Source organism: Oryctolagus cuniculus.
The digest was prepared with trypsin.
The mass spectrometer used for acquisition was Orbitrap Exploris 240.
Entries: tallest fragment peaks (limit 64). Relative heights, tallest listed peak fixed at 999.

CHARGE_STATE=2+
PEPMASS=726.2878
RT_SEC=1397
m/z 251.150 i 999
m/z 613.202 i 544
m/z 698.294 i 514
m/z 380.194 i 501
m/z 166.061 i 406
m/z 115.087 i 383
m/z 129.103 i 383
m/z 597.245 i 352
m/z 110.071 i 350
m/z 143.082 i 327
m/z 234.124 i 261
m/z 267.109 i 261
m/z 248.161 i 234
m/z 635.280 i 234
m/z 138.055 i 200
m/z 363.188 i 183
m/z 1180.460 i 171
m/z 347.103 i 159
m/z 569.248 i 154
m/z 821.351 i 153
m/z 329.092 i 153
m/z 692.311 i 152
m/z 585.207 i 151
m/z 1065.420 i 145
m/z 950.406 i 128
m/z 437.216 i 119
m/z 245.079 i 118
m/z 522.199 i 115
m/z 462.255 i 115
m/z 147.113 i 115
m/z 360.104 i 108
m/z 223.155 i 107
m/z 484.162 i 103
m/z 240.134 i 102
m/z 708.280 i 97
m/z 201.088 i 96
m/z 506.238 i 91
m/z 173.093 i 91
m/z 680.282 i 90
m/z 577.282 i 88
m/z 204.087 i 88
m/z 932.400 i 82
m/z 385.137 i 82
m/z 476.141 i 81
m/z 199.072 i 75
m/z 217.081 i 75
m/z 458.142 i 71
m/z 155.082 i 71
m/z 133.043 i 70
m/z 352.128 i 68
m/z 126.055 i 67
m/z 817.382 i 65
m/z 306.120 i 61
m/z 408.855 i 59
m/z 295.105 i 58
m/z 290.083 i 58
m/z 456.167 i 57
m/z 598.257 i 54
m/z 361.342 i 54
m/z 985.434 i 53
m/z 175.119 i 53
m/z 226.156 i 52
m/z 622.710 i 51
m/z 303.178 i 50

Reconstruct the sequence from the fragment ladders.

Precursor at m/z 726.2878 and 2+, hence neutral mass 1450.561 Da.

y-ion series, C-terminus onward, starting at 19.018 (water plus a proton):
y1 147.113: +128.095 = K
y2 248.161: +101.048 = T
y3 363.188: +115.027 = D
y4 462.255: +99.067 = V
y5 577.282: +115.027 = D
y6 692.311: +115.029 = D
y7 821.351: +129.040 = E
y8 950.406: +129.055 = E
y9 1065.420: +115.014 = D
y10 1180.460: +115.040 = D
Step from the last y ion to MH+: 271.11 = a gap consistent with D + R

Combined: <271.11>DDEEDDVDTK. These steps give only the mass of each gap.

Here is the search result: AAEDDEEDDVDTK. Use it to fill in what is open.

271.11 = AAE (calculated 271.117)
The whole peptide comes to 1450.558 Da, against 1450.561 measured.

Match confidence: 99%
Interpreted peaks: b6-H2O at 613.202; a2 at 115.087; y1-H2O at 129.103; b2 at 143.082; y2 at 248.161; y3 at 363.188; y10 at 1180.460; y7 at 821.351; y6 at 692.311; y9 at 1065.420; y8 at 950.406; y4 at 462.255; y1 at 147.113; int EDD at 360.104; b5-H2O at 484.162; y5 at 577.282